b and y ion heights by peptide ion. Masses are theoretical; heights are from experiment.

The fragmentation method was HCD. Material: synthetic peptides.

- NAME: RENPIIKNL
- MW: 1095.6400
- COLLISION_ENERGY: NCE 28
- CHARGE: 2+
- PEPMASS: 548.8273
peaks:
132.102 [0.04] [y1+]
246.145 [0.21] [y2+]
249.127 [0.02] [b4++]
305.669 [0.07] [b5++]
362.211 [0.02] [b6++]
374.240 [0.30] [y3+]
400.194 [0.11] [b3+]
426.259 [0.04] [b7++]
483.280 [0.37] [b8++]
487.324 [0.08] [y4+]
497.247 [0.01] [b4+]
610.331 [0.46] [b5+]
697.461 [0.03] [y6+]
723.415 [1.00] [b6+]
851.510 [0.58] [b7+]
$$$$

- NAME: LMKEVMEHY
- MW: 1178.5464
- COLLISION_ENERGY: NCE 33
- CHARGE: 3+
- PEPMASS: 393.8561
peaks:
182.081 [0.13] [y1+]
245.132 [0.02] [b2+]
251.638 [0.01] [b4++]
319.140 [1.00] [y2+]
373.227 [0.02] [b3+]
448.183 [0.26] [y3+]
468.218 [0.21] [y7++]
502.269 [0.12] [b4+]
533.738 [0.05] [y8++]
579.223 [0.30] [y4+]
601.338 [0.03] [b5+]
678.292 [0.24] [y5+]
807.334 [0.35] [y6+]
935.429 [0.11] [y7+]
$$$$

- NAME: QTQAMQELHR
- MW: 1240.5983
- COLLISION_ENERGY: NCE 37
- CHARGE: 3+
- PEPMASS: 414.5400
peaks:
156.593 [0.03] [y2++]
175.119 [1.00] [y1+]
230.114 [0.07] [b2+]
312.178 [0.26] [y2+]
425.262 [0.19] [y3+]
554.305 [0.22] [y4+]
682.363 [0.17] [y5+]
813.404 [0.05] [y6+]
$$$$

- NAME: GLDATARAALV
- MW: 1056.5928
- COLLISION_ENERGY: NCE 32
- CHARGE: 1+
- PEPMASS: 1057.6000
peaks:
286.140 [0.06] [b3+]
357.177 [0.05] [b4+]
458.225 [0.06] [b5+]
529.262 [0.04] [b6+]
529.346 [0.05] [y5+]
685.363 [0.18] [b7+]
772.468 [1.00] [y8+]
940.521 [0.09] [b10+]
$$$$

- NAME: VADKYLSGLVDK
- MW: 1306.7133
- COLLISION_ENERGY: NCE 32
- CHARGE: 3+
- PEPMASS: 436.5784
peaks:
147.113 [0.41] [y1+]
171.113 [0.34] [b2+]
237.650 [0.02] [y4++]
262.140 [1.00] [y2+]
289.153 [0.01] [b5++]
309.676 [0.02] [y6++]
361.208 [0.65] [y3+]
414.235 [0.09] [b4+]
474.292 [0.17] [y4+]
511.798 [0.31] [y9++]
531.314 [0.54] [y5+]
569.311 [0.28] [y10++]
577.298 [0.19] [b5+]
604.830 [0.33] [y11++]
618.346 [0.99] [y6+]
690.382 [0.06] [b6+]
731.430 [0.75] [y7+]
777.414 [0.03] [b7+]
834.436 [0.05] [b8+]
894.493 [0.72] [y8+]
947.520 [0.03] [b9+]
1022.588 [0.05] [y9+]
1137.615 [0.01] [y10+]
$$$$

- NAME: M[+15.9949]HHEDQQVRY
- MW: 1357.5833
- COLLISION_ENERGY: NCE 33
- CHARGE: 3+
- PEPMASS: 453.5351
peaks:
182.081 [0.20] [y1+]
276.105 [0.05] [b4++]
285.102 [0.23] [b2+]
333.619 [0.40] [b5++]
338.182 [0.72] [y2+]
397.648 [0.15] [b6++]
422.160 [0.32] [b3+]
437.251 [1.00] [y3+]
537.752 [0.12] [y8++]
551.203 [0.08] [b4+]
565.309 [0.76] [y4+]
606.281 [0.07] [y9++]
666.230 [0.24] [b5+]
693.368 [0.30] [y5+]
794.289 [0.07] [b6+]
808.395 [0.16] [y6+]
937.437 [0.11] [y7+]
$$$$

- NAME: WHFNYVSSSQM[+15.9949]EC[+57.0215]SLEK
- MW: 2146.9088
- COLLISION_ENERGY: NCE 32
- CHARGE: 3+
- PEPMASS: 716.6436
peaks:
147.113 [0.22] [y1+]
276.155 [0.19] [y2+]
324.146 [0.53] [b2+]
374.664 [0.06] [b5++]
389.239 [0.13] [y3+]
424.198 [0.04] [b6++]
456.694 [0.08] [y7++]
467.714 [0.09] [b7++]
471.214 [0.23] [b3+]
476.271 [0.25] [y4+]
520.723 [0.07] [y8++]
564.239 [0.07] [y9++]
585.257 [0.29] [b4+]
607.755 [0.04] [y10++]
636.302 [0.39] [y5+]
692.293 [0.04] [b11++]
748.320 [1.00] [b5+]
765.345 [0.52] [y6+]
847.389 [0.45] [b6+]
912.380 [0.56] [y7+]
934.421 [0.14] [b7+]
1021.453 [0.08] [b8+]
1040.439 [0.17] [y8+]
1108.485 [0.05] [b9+]
1127.471 [0.13] [y9+]
1214.503 [0.09] [y10+]
1236.543 [0.03] [b10+]
1301.535 [0.22] [y11+]
$$$$

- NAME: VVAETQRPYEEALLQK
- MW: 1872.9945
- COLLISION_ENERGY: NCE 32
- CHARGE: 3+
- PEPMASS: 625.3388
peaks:
147.113 [0.09] [y1+]
199.144 [0.26] [b2+]
270.181 [0.04] [b3+]
275.171 [0.08] [y2+]
388.255 [0.07] [y3+]
399.224 [0.01] [b4+]
501.340 [0.02] [y4+]
572.377 [0.03] [y5+]
587.299 [0.01] [b10++]
623.843 [0.01] [y10++]
687.872 [0.03] [y11++]
701.419 [0.01] [y6+]
738.396 [0.15] [y12++]
802.918 [0.13] [y13++]
838.436 [1.00] [y14++]
887.970 [0.13] [y15++]
1090.578 [0.03] [y9+]
1374.738 [0.01] [y11+]
$$$$

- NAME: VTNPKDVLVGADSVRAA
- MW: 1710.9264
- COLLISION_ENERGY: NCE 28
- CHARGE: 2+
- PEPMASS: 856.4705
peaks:
201.123 [0.04] [b2+]
315.166 [0.07] [b3+]
317.193 [0.04] [y3+]
412.219 [0.02] [b4+]
416.262 [0.01] [y4+]
503.294 [0.23] [y5+]
540.314 [0.03] [b5+]
618.321 [0.07] [y6+]
648.843 [0.01] [b13++]
650.865 [0.07] [y13++]
655.341 [0.17] [b6+]
689.358 [0.07] [y7+]
699.391 [1.00] [y14++]
746.379 [0.64] [y8+]
754.409 [0.16] [b7+]
756.412 [0.43] [y15++]
776.428 [0.08] [b15++]
806.936 [0.19] [y16++]
811.947 [0.11] [b16++]
845.448 [0.41] [y9+]
867.493 [0.13] [b8+]
958.532 [0.40] [y10+]
966.562 [0.12] [b9+]
1023.583 [0.02] [b10+]
1057.600 [0.20] [y11+]
1094.620 [0.02] [b11+]
1172.627 [0.33] [y12+]
1209.647 [0.06] [b12+]
1300.722 [0.07] [y13+]
1397.775 [0.20] [y14+]
1511.818 [0.02] [y15+]
$$$$

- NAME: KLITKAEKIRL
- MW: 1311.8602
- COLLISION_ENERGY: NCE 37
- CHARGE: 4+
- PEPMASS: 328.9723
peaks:
132.102 [0.05] [y1+]
242.186 [0.11] [b2+]
265.195 [0.04] [y4++]
288.203 [0.90] [y2+]
329.716 [0.02] [y5++]
355.270 [0.04] [b3+]
365.235 [0.07] [y6++]
401.287 [0.66] [y3+]
429.282 [0.12] [y7++]
479.806 [0.12] [y8++]
529.382 [0.54] [y4+]
536.348 [0.02] [y9++]
658.425 [0.42] [y5+]
729.462 [1.00] [y6+]
857.557 [0.11] [y7+]
958.604 [0.07] [y8+]
$$$$

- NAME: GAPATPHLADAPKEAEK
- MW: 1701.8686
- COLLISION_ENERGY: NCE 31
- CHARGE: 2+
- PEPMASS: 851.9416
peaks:
147.113 [0.07] [y1+]
226.119 [0.18] [b3+]
276.155 [0.08] [y2+]
297.156 [0.12] [b4+]
347.193 [0.16] [y3+]
398.203 [0.27] [b5+]
476.235 [0.12] [y4+]
604.330 [0.05] [y5+]
604.817 [0.29] [y11++]
632.315 [0.07] [b7+]
653.344 [0.85] [y12++]
701.383 [0.30] [y6+]
703.867 [0.15] [y13++]
714.367 [0.04] [b15++]
745.399 [0.09] [b8+]
772.420 [0.42] [y7+]
778.889 [0.25] [b16++]
787.912 [0.88] [y15++]
816.436 [0.08] [b9+]
823.431 [0.05] [y16++]
887.447 [0.17] [y8+]
931.463 [0.12] [b10+]
958.484 [0.45] [y9+]
1002.500 [0.15] [b11+]
1071.568 [0.37] [y10+]
1208.627 [0.16] [y11+]
1305.680 [1.00] [y12+]
1356.691 [0.03] [b14+]
1406.727 [0.07] [y13+]
1477.765 [0.06] [y14+]
1574.817 [0.03] [y15+]
$$$$

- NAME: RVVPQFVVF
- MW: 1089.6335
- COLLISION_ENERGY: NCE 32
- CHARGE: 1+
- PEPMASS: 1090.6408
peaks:
355.245 [0.62] [b3+]
580.357 [0.28] [b5+]
727.425 [0.23] [b6+]
736.403 [0.43] [y6+]
826.493 [0.44] [b7+]
925.562 [1.00] [b8+]
$$$$